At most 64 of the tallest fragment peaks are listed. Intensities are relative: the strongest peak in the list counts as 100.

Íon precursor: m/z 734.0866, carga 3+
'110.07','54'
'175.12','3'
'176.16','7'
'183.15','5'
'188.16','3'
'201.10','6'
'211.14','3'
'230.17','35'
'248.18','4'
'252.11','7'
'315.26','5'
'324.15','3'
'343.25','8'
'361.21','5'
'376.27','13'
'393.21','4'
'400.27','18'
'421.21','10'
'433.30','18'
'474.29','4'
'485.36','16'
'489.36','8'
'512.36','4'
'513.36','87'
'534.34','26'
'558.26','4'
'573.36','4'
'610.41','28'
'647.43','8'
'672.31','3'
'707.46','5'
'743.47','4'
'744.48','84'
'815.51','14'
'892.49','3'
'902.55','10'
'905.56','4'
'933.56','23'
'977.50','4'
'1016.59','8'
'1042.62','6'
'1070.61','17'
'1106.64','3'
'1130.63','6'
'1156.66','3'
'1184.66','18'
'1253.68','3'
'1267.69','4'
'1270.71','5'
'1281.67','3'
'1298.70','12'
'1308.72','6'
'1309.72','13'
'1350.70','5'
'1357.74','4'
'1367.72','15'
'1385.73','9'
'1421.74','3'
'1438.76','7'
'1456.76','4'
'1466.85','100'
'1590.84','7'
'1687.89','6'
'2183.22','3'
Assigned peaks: 376.27 y(1) +K[TMT6plex] | 433.30 y(2) +G | 534.34 y(3) +T | 647.43 y(4) +L | 744.48 y(5) +P | 815.51 y(6) +A | 902.55 y(7) +S | 1016.59 y(8) +N | 1130.63 y(9) +N | 1267.69 y(10) +H | 1590.84 y(13) +PPE | 1687.89 y(14) +P | 343.25 b(1) +[TMT6plex]-L | 400.27 b(2) +G | 513.36 b(3) +L | 610.41 b(4) +P | 707.46 b(5) +P | 933.56 b(7) +PE | 1070.61 b(8) +H | 1184.66 b(9) +N | 1298.70 b(10) +N | 1385.73 b(11) +S | 1456.76 b(12) +A | 1281.67 b(10)-NH3 | 1367.72 b(11)-H2O | 1438.76 b(12)-H2O | 315.26 a(1) | 485.36 a(3) | 905.56 a(7) | 1042.62 a(8) | 1156.66 a(9) | 1270.71 a(10) | 1357.74 a(11) | 183.15 LP-CO internal | 211.14 LP internal | 252.11 HN internal | 324.15 PPE internal | 421.21 PPPE internal | 558.26 PPPEH internal | 672.31 PPPEHN internal | 110.07 imm. H | 230.17 whole tag
Candidate sequences:
1. [TMT6plex]-LGLPPPEHNNSAPLTGK[TMT6plex]	0.99
Chemical formula: C93[13C]8H164N24[15N]2O28 | Monoisotopic mass: 2199.2417 Da | Precursor mass error: -1.7 ppm | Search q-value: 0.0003 | From protein: Serine/threonine protein phosphatase 2A regulatory subunit (NEMVEDRAFT_v1g159439, A7RJB0) | Position in protein: 489-505 | Protein's organism: Nematostella vectensis | Residues the ladder does not order: P6-E7

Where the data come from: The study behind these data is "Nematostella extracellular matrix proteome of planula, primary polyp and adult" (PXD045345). organism=Nematostella vectensis. The proteins had been digested by trypsin. Mass spectrometer: Q Exactive.